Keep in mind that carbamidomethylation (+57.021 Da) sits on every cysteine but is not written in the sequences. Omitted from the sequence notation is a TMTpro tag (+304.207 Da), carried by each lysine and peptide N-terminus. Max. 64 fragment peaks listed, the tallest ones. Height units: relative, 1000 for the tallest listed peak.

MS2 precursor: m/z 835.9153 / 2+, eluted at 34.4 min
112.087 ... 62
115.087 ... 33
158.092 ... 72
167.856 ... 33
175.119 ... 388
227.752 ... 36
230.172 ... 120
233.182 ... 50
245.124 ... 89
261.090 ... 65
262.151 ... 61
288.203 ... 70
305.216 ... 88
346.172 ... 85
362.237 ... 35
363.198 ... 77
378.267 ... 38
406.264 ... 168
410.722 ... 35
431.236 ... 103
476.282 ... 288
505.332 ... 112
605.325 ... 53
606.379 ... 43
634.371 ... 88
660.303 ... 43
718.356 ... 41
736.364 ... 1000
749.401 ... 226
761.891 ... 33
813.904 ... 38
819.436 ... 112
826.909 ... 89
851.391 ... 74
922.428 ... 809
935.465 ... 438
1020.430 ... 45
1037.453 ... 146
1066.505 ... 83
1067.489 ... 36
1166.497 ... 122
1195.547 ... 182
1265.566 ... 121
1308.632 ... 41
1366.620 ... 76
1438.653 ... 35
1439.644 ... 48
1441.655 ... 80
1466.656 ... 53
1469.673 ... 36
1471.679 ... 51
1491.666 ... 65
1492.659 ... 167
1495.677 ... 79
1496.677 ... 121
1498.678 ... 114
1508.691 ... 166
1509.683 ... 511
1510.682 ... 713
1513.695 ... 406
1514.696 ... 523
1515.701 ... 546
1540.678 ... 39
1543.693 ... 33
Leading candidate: TVEDADMELTSR
Estimated probability: 99%
Other contenders: none in contention
PTMs: only the fixed ones; Calculated mass: 1669.8154 Da; Error: +0.4 ppm; Cleavages seen: 11 of 11; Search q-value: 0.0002; Protein: Anaphase-promoting complex subunit 5 (ANAPC5, Q9UJX4); Location: 169-180; Precursor neutral mass: 1669.816 Da; Residues whose order the peaks leave open: none
Peak labels: y1 at 175.119, y2 at 262.151, y3 at 363.198, y4 at 476.282, y5 at 605.325, y6 at 736.364, y7 at 851.391, y8 at 922.428, y9 at 1037.453, y10 at 1166.497, y11 at 1265.566, b1 at 406.264, b2 at 505.332, b3 at 634.371, b4 at 749.401, b6 at 935.465, b7 at 1066.505, b8 at 1195.547, b9 at 1308.632, y1-NH3 at 158.092, y2-NH3 at 245.124, y3-NH3 at 346.172, y6-H2O at 718.356, y9-NH3 at 1020.430, a1 at 378.267, a3 at 606.379, p-H2O^2 at 826.909, int(ME) at 261.090, immonium R-NH3 at 112.087, intact tag at 305.216

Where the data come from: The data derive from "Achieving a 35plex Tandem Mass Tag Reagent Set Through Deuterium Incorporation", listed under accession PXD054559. The analysed material came from Homo sapiens. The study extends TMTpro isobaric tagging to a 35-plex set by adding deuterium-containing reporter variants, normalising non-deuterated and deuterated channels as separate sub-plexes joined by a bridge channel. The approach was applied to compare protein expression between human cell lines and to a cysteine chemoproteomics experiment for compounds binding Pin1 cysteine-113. Experimental condition: material: cells. Proteins were proteolysed with trypsin. Fragmentation = HCD.